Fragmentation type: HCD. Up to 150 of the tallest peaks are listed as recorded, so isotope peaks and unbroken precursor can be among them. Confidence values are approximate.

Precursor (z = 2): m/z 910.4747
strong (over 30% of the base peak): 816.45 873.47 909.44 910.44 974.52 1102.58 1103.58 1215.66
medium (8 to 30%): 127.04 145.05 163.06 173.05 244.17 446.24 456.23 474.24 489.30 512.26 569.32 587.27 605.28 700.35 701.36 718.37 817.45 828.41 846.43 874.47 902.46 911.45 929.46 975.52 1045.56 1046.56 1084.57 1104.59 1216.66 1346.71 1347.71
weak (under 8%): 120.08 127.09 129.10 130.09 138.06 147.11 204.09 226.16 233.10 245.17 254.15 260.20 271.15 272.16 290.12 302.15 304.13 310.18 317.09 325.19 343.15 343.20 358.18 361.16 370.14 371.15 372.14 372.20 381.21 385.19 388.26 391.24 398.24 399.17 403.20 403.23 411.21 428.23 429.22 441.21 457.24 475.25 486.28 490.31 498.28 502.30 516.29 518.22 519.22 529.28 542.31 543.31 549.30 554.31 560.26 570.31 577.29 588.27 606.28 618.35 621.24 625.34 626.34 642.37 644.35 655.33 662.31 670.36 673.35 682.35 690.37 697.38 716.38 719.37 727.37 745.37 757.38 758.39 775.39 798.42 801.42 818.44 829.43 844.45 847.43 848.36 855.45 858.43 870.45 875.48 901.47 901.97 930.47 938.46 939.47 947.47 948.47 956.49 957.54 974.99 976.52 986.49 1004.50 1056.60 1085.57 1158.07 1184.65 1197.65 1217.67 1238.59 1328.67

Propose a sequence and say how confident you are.
AMTGLMLGATGPTETQIK
Assignment confidence: 0.99

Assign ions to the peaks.
y_11 = 1102.58; y_8 = 873.47; y_11 iso1 = 1103.58; y_9 = 974.52; y_12 = 1215.66; y_7 = 816.45; b_7-H2O = 700.35; y_10 = 1045.56; y_8 iso1 = 874.47; y_4 = 489.30; y_9 iso1 = 975.52; y_12 iso1 = 1216.66; b_6 = 605.28; b_5-H2O = 456.23; b_5 = 474.24; y_13 = 1346.71; b_6-H2O = 587.27; y_7 iso1 = 817.45; b_7 = 718.37; y_11-H2O = 1084.57; b_9-H2O = 828.41; y_13 iso1 = 1347.71; a_5 = 446.24; y_10 iso1 = 1046.56; b_7-H2O iso1 = 701.36; b_10-H2O = 929.46; y_11 iso2 = 1104.59; b_9 = 846.43; y_2 = 260.20; b_8-H2O = 757.38; precursor-H2O^2 = 901.47; y_1 = 147.11; int(TQI) = 343.20; b_8 = 775.39; int(TGL) = 272.16; b_7 iso1 = 719.37; b_4-H2O = 343.15; a_7 = 690.37; y_11-H2O iso1 = 1085.57; b_10 = 947.47; b_11-H2O = 986.49; y_5 = 618.35; b_6 iso1 = 606.28; int(GLM) = 302.15; y_1-NH3 = 130.09; a_6 = 577.29; b_10-H2O iso1 = 930.47; b_6-H2O iso1 = 588.27; y_3 = 388.26; y_1-H2O = 129.10; y_12 iso2 = 1217.67; y_4 iso1 = 490.31; y_12-H2O = 1197.65; y_8 iso2 = 875.48; b_10 iso1 = 948.47; int(TQI-H2O) = 325.19; b_3 = 304.13; b_5 iso1 = 475.25; b_9 iso1 = 847.43; y_9 iso2 = 976.52; int(TGL-H2O) = 254.15; b_11 = 1004.50; b_4 = 361.16; int(MT) = 233.10; precursor-H2O^2 iso1 = 901.97; int(MTG) = 290.12; b_5-H2O iso1 = 457.24

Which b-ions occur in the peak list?
b3, b4, b5, b6, b7, b8, b9, b10 and b11.